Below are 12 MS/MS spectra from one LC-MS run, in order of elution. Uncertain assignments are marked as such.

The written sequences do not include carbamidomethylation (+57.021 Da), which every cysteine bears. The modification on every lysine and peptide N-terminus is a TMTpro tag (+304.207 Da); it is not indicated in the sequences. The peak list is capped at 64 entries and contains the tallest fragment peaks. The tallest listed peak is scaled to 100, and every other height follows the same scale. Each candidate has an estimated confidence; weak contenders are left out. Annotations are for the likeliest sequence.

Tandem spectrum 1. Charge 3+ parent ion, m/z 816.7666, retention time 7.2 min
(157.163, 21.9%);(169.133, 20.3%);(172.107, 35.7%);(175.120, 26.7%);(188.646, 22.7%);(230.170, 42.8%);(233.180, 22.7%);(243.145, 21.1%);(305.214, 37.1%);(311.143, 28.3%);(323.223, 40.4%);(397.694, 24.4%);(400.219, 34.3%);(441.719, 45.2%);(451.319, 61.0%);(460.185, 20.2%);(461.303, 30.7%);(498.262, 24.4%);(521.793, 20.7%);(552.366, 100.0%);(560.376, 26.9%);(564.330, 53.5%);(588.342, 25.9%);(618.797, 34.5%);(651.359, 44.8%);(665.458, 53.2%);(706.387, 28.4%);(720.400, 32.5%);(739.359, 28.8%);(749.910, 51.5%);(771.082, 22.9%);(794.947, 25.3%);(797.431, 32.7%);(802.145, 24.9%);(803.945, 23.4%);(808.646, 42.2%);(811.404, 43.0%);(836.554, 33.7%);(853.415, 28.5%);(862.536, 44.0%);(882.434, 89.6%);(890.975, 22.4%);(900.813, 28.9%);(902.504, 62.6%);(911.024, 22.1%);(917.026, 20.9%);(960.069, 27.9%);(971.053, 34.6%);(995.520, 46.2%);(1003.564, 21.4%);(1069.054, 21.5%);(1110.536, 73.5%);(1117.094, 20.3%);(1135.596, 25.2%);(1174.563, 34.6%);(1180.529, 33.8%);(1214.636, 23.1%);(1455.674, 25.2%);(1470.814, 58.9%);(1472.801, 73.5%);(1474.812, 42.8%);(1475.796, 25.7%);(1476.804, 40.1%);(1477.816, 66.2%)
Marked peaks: 451.319: y1 +K | 552.366: y2 +T | 665.458: y3 +I | 564.330: b3 +TGT | 651.359: b4 +S | 811.404: b5 +C | 882.434: b6 +A | 995.520: b7 +L | 1110.536: b8 +D | 1455.674: b12 | 460.185: internal CALD | 305.214: tag ion
Best match: TGTSCALDCGAGIGRITK selected as M+2 [good, 90%]
Bond coverage: 10 of 17
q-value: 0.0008
Protein match: N-terminal Xaa-Pro-Lys N-methyltransferase 1 (NTMT1, Q9BV86)
Location: 60-77
Species: Homo sapiens

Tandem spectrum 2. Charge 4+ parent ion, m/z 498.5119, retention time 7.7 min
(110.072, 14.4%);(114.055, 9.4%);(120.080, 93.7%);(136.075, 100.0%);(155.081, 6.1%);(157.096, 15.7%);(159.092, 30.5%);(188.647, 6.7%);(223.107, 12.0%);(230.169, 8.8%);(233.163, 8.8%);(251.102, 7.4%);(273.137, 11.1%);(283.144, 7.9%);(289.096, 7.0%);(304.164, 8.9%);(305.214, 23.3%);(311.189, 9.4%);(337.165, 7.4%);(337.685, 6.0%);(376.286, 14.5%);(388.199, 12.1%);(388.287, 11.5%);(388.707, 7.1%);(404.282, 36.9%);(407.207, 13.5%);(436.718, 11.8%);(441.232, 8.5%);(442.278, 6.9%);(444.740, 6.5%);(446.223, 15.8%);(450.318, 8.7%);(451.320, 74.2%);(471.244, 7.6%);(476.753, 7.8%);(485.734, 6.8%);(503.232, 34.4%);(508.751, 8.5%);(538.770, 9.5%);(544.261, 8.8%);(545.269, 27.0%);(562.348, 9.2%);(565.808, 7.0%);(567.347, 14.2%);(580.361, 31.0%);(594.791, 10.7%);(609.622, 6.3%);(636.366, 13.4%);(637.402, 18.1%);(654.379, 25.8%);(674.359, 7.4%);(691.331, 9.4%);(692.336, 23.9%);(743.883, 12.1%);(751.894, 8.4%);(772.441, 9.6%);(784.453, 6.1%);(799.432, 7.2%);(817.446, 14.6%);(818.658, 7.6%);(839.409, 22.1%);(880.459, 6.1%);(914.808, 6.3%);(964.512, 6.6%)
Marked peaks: 451.320: y1 +K | 580.361: y2 +E | 404.282: b1 +V | 567.347: b2 +Y | 654.379: b3 +S | 817.446: b4 +Y | 964.512: b5 +F | 562.348: y2-H2O | 636.366: b3-H2O | 799.432: b4-H2O | 376.286: a1 | 223.107: internal YS-CO | 251.102: internal YS | 120.080: Imm-F | 136.075: Imm-Y | 305.214: tag ion
Best match: VYSYFECREK selected as M+2 [good, 90%]
Bond coverage: 7 of 9
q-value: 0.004
Protein match: Nicotinamide phosphoribosyltransferase (NAMPT, P43490)
Location: 33-42
Species: Homo sapiens

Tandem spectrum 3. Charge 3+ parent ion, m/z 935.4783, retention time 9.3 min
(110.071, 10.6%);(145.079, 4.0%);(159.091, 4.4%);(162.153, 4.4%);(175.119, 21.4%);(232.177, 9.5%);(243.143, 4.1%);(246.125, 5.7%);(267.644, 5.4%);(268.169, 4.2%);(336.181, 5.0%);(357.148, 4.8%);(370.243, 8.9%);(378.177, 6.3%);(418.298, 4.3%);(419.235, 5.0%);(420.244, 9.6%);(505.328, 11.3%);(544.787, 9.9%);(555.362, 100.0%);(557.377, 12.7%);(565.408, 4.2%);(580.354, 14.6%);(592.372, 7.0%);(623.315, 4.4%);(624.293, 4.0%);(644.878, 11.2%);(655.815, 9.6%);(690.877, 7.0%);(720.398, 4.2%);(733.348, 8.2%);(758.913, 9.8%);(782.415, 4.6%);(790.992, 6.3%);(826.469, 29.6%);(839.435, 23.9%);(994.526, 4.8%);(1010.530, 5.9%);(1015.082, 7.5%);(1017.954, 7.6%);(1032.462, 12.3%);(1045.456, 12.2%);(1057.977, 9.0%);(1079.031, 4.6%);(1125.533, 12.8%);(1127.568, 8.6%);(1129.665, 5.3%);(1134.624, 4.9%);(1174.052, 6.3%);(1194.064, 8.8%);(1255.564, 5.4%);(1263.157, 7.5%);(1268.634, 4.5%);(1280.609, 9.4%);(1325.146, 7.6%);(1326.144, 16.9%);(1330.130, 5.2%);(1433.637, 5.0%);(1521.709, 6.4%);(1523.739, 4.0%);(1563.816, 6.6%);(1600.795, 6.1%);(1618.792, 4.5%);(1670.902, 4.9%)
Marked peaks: 175.119: y1 +R | 555.362: y5 | 580.354: y8²⁺ +GKD | 644.878: y9²⁺ +E | 1563.816: y11 +CD | 782.415: y11²⁺ | 839.435: y12²⁺ +N | 1194.064: y18²⁺ | 418.298: b1 +L | 505.328: b2 +S | 592.372: b3 +S | 826.469: b5 +FS | 1127.568: b7 +WD | 1125.533: b14²⁺ | 1174.052: b15²⁺ +P | 370.243: y3-NH3 | 994.526: b6-H2O | 159.091: Imm-W
Best match: LSSFSWDNCDEGKDPAVIR [firm, 99%]
Bond coverage: 11 of 18
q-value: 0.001
Protein match: Ganglioside GM2 activator (GM2A, P17900)
Location: 31-49
Species: Homo sapiens

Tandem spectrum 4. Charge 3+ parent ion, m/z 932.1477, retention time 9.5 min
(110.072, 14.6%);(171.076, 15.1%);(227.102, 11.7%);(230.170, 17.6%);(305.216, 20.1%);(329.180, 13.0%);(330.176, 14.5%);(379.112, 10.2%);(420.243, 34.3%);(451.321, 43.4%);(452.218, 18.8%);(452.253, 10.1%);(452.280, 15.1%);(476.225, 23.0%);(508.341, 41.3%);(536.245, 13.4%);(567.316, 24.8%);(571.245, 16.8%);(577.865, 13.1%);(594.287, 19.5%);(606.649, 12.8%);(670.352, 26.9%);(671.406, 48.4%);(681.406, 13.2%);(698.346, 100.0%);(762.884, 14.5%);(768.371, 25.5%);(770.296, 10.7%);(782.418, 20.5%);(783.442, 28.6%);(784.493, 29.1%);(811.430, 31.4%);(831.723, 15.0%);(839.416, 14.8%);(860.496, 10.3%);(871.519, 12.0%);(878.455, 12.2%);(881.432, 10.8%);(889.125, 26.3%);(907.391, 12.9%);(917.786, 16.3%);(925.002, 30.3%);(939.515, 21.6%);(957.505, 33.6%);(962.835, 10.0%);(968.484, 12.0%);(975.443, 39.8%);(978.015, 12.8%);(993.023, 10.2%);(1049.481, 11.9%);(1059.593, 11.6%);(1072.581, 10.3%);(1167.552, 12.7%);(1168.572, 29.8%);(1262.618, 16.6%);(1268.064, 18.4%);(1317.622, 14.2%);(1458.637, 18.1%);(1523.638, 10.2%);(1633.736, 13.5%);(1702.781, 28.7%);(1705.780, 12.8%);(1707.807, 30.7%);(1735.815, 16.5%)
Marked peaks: 451.321: y1 +K | 508.341: y2 +G | 671.406: y3 +Y | 784.493: y4 +I | 871.519: y5 +S | 420.243: b1 +D | 567.316: b2 +F | 698.346: b3 +M | 811.430: b4 +I | 1168.572: b8 | 670.352: a3 | 783.442: a4 | 329.180: internal GASI | 305.216: tag ion
Best match: DFMIQGGDPTGTGRGGASIYGK selected as M+1 [tentative, 55%]; or DFMIQ[+0.9840]GGDPTGTGRGGASIYGK [speculative, 35%]
A deamidated peptide is hard to tell from a heavier isotope of the unmodified one.
Protein match: Peptidyl-prolyl cis-trans isomerase-like 1 (PPIL1, Q9Y3C6)
Location: 59-80
Species: Homo sapiens

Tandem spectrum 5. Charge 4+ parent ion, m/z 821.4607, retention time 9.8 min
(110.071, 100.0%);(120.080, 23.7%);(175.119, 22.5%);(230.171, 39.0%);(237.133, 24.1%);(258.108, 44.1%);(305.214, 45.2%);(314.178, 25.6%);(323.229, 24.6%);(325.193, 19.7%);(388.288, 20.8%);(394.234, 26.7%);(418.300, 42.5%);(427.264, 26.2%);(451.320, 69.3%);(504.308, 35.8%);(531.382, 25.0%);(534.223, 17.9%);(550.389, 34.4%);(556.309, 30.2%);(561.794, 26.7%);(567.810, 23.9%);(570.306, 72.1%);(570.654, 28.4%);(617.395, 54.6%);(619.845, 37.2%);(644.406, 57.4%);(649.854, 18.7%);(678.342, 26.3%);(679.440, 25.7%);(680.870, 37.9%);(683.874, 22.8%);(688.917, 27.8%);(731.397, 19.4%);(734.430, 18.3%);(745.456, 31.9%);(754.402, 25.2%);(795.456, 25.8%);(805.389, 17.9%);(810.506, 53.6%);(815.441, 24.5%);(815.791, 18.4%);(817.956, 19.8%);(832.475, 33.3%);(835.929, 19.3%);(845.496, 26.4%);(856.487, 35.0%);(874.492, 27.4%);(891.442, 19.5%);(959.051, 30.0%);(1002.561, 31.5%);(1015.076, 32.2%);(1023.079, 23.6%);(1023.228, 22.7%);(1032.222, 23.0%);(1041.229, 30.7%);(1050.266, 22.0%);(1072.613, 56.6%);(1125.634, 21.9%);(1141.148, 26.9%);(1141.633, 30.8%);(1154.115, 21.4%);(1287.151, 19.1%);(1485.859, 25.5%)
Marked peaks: 175.119: y1 +R | 644.406: y6 | 856.487: y8 +PD | 795.456: y12²⁺ | 959.051: y15²⁺ +IDV | 1023.079: y16²⁺ +Q | 1072.613: y17²⁺ +V | 1141.148: y18²⁺ +H | 504.308: b2 +AQ | 617.395: b3 +I | 745.456: b4 +Q | 874.492: b5 +E | 1002.561: b6 +Q | 570.306: b7²⁺ +H | 619.845: b8²⁺ +V | 683.874: b9²⁺ +Q | 561.794: b7-NH3²⁺ | 731.397: b10-H2O²⁺ | 734.430: internal DVSK | 110.071: Imm-H | 305.214: tag ion
Best match: AQIQEQHVQIDVDVSKPDLTAALR [firm, 99%]
Bond coverage: 12 of 23
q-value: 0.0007
Protein match: Vimentin (VIM, P08670)
Location: 247-270
Species: Homo sapiens

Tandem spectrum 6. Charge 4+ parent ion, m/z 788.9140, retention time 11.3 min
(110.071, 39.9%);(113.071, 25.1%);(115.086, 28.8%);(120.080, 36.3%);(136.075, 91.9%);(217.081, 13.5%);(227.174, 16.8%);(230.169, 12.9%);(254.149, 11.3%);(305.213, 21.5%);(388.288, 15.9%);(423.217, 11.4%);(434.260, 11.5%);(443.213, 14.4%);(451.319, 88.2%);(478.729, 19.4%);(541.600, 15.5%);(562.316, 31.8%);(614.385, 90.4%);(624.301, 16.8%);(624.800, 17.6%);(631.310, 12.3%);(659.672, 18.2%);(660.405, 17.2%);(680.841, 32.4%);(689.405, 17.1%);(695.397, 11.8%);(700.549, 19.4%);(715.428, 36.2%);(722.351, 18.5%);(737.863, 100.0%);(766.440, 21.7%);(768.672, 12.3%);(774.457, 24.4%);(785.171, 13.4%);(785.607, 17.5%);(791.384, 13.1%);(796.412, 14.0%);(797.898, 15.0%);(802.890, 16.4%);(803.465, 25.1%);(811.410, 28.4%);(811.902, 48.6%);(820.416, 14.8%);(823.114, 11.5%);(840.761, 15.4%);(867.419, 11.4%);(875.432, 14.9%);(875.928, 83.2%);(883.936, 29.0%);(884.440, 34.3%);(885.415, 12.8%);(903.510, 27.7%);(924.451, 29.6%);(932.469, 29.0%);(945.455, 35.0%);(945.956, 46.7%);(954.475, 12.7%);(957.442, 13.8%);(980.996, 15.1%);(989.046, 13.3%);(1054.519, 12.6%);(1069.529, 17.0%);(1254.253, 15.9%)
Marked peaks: 451.319: y1 +K | 614.385: y2 +Y | 715.428: y3 +T | 903.510: y5 +TS | 434.260: b1 +E | 562.316: b2 +Q | 796.412: b4 +YA | 624.301: b8²⁺ | 680.841: b9²⁺ +L | 737.863: b10²⁺ +N | 811.410: b11²⁺ +F | 875.928: b12²⁺ +Q[+0.9840] | 802.890: b11-NH3²⁺ | 867.419: b12-NH3²⁺ | 945.455: b13-NH3²⁺ | 217.081: internal DT | 227.174: internal LL | 110.071: Imm-H | 120.080: Imm-F | 136.075: Imm-Y | 305.213: tag ion | 624.800: b8²⁺ 13C | 945.956: b13-NH3²⁺ 13C
Best match: EQYAQEHGLNFQ[+0.9840]RLLDTSTYK selected as M+2 [fair, 70%]; or EQYAQEHGLN[+0.9840]FQRLLDTSTYK selected as M+2 [speculative, 15%]; or EQYAQEHGLNFQRLLDTSTYK selected as M+3 [speculative, 5%]
A deamidated peptide is hard to tell from a heavier isotope of the unmodified one.
Protein match: Phosphomevalonate kinase (PMVK, Q15126)
Location: 49-69
Species: Homo sapiens

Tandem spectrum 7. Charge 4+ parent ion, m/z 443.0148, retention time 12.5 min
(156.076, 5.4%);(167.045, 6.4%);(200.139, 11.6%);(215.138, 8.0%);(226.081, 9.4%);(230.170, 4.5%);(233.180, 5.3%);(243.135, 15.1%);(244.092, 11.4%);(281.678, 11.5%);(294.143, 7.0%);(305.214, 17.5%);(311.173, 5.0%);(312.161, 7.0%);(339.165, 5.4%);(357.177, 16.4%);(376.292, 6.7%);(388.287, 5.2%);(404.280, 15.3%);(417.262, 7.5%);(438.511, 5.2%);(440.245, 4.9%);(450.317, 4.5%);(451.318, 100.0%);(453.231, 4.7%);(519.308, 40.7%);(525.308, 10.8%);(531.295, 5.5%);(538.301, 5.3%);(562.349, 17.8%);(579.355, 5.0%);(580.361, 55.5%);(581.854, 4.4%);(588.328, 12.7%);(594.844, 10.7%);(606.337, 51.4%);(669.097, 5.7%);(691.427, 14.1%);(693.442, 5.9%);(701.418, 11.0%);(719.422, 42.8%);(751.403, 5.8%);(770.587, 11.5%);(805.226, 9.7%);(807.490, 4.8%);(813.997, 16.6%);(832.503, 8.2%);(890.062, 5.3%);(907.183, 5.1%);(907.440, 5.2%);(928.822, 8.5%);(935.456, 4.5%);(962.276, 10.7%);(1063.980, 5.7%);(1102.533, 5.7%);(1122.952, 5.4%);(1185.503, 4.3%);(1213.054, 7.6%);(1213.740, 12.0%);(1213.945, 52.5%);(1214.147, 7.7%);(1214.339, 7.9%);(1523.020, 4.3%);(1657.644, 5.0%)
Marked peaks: 451.318: y1 +K | 580.361: y2 +E | 693.442: y3 +L | 807.490: y4 +N | 525.308: y6²⁺ +LE | 581.854: y7²⁺ +L | 404.280: b1 +V | 519.308: b2 +D | 606.337: b3 +S | 719.422: b4 +L | 832.503: b5 +L | 562.349: y2-H2O | 281.678: y2-H2O²⁺ | 588.328: b3-H2O | 701.418: b4-H2O | 691.427: a4 | 438.511: precursor-NH3⁴⁺ | 215.138: internal LE-CO | 226.081: internal EN-H2O | 243.135: internal LE | 244.092: internal EN | 339.165: internal LEN-H2O | 357.177: internal LEN | 305.214: tag ion
Best match: VDSLLENLEK selected as M+1 [firm, 99%]
Bond coverage: 9 of 9
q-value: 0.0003

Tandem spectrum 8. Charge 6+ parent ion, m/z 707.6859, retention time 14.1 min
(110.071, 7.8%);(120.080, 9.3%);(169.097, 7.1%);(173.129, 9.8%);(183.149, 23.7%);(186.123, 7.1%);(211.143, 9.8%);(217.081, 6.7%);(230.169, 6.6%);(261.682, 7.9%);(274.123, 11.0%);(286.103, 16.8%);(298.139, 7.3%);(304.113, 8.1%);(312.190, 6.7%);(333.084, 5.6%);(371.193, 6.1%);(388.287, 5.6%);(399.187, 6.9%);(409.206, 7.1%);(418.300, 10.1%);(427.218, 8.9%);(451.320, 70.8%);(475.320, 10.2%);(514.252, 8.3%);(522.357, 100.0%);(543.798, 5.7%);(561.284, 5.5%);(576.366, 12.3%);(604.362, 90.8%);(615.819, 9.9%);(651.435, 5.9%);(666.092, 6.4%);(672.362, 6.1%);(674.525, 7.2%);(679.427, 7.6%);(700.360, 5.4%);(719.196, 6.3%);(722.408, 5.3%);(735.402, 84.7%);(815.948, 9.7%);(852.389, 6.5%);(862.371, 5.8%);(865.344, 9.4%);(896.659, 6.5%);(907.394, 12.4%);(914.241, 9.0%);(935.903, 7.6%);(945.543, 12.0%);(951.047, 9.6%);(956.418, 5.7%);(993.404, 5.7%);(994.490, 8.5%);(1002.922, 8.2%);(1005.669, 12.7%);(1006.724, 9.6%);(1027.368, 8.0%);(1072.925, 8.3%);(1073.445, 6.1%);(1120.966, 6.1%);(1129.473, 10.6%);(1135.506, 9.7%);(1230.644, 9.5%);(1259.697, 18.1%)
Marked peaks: 451.320: y1 +K | 522.357: y2 +A | 261.682: y2²⁺ | 418.300: b1 +I | 475.320: b2 +G | 604.362: b3 +E | 735.402: b4 +M | 945.543: b6 +PL | 1230.644: b9-H2O | 576.366: a3 | 183.149: internal PL-CO | 211.143: internal PL | 217.081: internal TD | 274.123: internal LC | 286.103: internal TDS-H2O | 304.113: internal TDS | 312.190: internal PLT | 333.084: internal CDG | 427.218: internal PLTD | 514.252: internal PLTDS | 110.071: Imm-H | 120.080: Imm-F
Best match: IGEMPLTDSILCDGLTDAFHNCHMGITAENVAK selected as M+2 [tentative, 55%]

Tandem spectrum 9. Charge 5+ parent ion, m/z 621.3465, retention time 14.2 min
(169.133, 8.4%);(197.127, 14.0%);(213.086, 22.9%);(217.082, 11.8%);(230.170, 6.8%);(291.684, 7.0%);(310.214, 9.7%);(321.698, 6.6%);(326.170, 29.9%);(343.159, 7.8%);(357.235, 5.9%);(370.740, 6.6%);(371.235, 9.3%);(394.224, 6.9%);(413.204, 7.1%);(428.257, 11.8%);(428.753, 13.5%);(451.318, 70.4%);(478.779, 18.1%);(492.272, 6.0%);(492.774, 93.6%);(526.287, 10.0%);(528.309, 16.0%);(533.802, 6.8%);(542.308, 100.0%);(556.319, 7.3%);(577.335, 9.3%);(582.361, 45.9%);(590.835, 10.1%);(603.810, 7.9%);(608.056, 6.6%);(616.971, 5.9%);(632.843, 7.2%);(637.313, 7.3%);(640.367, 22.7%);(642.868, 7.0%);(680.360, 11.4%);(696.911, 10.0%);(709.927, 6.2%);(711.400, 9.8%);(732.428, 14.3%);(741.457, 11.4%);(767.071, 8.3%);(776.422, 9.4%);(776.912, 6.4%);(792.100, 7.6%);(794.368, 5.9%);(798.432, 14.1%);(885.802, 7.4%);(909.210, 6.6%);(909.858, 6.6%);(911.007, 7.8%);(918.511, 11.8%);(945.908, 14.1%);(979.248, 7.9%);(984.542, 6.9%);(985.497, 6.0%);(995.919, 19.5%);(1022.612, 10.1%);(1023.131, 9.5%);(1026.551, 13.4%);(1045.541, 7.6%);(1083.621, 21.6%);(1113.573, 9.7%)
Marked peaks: 451.318: y1 +K | 582.361: y2 +M | 291.684: y2²⁺ | 711.400: y3 +E | 798.432: y4 +S | 1026.551: y6 +EV | 1113.573: y7 +S | 776.422: y11²⁺ | 321.698: b3²⁺ +SHL | 741.457: b4 +V | 371.235: b4²⁺ | 428.257: b5²⁺ +N | 984.542: b6 +E | 492.774: b6²⁺ | 1083.621: b7 +V | 542.308: b7²⁺ | 590.835: b8²⁺ +P | 640.367: b9²⁺ +V | 696.911: b10²⁺ +L | 732.428: b11²⁺ +A | 169.133: internal VP-CO | 197.127: internal VP | 213.086: internal PD | 217.082: internal SE | 310.214: internal PVL | 326.170: internal EVP | 343.159: internal VNE | 413.204: internal SPDL | 526.287: internal PDLLS
Best match: SHLVNEVPVLASPDLLSEVSEMK selected as M+1 [firm, 99%]
Bond coverage: 16 of 22
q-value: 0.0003
Protein match: Ankyrin-2 (ANK2, Q01484)
Location: 1489-1511
Species: Homo sapiens

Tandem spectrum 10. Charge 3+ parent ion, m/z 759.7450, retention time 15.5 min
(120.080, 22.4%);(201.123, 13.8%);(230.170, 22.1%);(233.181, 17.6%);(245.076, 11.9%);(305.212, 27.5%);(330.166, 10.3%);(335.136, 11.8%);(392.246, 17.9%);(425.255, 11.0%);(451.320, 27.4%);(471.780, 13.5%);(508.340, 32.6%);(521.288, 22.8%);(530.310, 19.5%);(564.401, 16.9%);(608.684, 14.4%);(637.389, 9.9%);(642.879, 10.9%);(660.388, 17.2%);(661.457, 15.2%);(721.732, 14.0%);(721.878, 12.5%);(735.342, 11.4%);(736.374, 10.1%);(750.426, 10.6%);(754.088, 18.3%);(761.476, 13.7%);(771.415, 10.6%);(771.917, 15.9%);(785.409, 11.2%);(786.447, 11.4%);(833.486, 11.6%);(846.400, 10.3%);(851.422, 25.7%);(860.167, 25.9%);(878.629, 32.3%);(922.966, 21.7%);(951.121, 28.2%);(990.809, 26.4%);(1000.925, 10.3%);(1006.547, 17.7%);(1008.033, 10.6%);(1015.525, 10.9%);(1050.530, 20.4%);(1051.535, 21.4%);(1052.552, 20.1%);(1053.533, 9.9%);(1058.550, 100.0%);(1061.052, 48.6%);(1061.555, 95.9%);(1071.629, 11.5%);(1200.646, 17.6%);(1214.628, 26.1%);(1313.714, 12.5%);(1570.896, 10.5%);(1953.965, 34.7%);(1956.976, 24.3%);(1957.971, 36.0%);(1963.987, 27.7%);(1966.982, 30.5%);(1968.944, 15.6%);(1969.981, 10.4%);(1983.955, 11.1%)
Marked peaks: 451.320: y1 +K | 508.340: y2 +G | 637.389: y3 +E | 1200.646: y8 | 1313.714: y9 +L | 392.246: b1 +S | 521.288: b2 +E | 851.422: b5 +WGS | 305.212: tag ion
Best match: SEWGSLLEELVAEGK with a sodium ion in place of a proton (+21.982 Da) (unlocalised) [tentative, 40%]

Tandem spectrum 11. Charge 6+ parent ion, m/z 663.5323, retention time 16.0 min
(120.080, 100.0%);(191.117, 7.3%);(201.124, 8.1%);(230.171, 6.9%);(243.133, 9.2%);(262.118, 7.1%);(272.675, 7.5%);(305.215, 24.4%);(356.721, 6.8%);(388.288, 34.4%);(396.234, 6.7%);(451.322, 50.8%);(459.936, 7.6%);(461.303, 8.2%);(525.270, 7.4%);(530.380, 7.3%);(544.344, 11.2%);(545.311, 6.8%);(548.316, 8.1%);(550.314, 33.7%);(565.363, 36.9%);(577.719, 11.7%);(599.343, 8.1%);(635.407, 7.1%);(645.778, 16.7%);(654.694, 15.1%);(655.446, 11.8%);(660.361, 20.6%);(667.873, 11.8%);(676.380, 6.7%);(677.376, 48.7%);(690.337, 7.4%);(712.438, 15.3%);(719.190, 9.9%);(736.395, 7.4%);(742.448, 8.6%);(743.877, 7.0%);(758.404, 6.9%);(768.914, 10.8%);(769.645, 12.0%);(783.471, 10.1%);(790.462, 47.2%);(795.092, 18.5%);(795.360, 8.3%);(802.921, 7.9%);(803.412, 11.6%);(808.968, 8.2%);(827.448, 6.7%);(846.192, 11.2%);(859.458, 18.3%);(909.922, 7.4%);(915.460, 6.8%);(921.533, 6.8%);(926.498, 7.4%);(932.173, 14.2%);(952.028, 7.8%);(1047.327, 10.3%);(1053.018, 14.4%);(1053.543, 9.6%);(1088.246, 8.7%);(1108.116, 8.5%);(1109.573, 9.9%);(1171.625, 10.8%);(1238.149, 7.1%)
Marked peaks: 451.322: y1 +K | 565.363: y2 +N | 712.438: y3 +F | 356.721: y3²⁺ | 783.471: y4 +A | 461.303: b2 +VG | 677.376: b4 +TD | 790.462: b5 +L | 1171.625: b15²⁺ | 1088.246: b24³⁺ | 544.344: b3-H2O | 660.361: precursor-NH3⁶⁺ | 243.133: internal LE | 262.118: internal FN | 120.080: Imm-F | 305.215: tag ion
Best match: VGTDLLEEEITKFEEHVQSVDIAAFNK selected as M+2 [good, 90%]
Bond coverage: 8 of 26
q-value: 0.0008
Protein match: Elongation factor 1-delta (EEF1D, P29692)
Location: 254-280
Species: Homo sapiens

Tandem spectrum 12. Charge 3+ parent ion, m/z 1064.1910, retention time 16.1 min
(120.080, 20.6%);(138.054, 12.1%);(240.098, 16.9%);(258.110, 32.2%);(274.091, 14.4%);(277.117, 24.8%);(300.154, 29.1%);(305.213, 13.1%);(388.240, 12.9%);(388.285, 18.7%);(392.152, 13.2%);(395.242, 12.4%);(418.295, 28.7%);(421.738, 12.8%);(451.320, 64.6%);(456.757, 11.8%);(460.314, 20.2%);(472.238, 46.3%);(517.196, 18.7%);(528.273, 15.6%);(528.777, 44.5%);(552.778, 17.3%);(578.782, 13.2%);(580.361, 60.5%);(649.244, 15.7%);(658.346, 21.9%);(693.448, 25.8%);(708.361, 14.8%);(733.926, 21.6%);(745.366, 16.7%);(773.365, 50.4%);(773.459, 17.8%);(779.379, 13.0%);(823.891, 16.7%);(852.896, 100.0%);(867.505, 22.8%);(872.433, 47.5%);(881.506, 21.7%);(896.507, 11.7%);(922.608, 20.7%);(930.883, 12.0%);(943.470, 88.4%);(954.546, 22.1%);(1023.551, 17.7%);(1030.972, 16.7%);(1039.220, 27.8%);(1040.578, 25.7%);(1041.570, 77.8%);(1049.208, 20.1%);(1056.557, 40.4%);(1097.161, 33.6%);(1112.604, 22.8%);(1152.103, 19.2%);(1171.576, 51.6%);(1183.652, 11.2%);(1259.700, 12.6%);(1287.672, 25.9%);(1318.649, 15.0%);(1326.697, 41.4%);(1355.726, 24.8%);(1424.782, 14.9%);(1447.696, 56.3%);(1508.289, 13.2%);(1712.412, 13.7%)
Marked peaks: 451.320: y1 +K | 580.361: y2 +E | 693.448: y3 +L | 867.505: y5 +SS | 954.546: y6 +S | 1041.570: y7 +S | 1112.604: y8 +A | 1183.652: y9 +A | 418.295: b1 +L | 1023.551: y7-H2O | 300.154: internal ALD | 120.080: Imm-F | 305.213: tag ion
Best match: LCYVALDFEQ[+0.9840]EMAMAASSSSLEK selected as M+1 [good, 85%]; or LCYVALDFEQEMAMAASSSSLEK selected as M+2 [speculative, 5%]
A deamidated peptide is hard to tell from a heavier isotope of the unmodified one.
Bond coverage: 9 of 22
Protein match: POTE ankyrin domain family member I (POTEI, P0CG38)
Location: 916-938
Species: Homo sapiens

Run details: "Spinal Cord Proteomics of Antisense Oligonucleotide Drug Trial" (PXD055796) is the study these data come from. The sample material stems from Homo sapiens. Sample details: run type: fraction series; material: spinal cord tissue; extract: high-pH reversed-phase peptide fraction; fraction: 87. For digestion, trypsin was used. Note that the data were acquired on Orbitrap Astral with HCD fragmentation.